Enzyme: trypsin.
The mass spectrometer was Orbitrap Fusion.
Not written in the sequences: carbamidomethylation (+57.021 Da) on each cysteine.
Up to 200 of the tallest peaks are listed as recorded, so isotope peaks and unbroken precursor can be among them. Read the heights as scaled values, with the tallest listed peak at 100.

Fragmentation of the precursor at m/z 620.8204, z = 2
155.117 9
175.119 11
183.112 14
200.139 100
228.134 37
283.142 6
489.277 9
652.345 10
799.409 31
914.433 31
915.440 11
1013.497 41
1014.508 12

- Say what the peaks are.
  175.119 is y1, 200.139 is a2, 228.134 is b2, 489.277 is y4, 652.345 is y5, 799.409 is y6, 914.433 is y7, 915.440 is y7 isotope, 1013.497 is y8, 1014.508 is y8 isotope

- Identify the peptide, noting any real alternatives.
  {"NIVDFYNLSR": "99%"}

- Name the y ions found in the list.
  y1, y4, y5, y6, y7 and y8.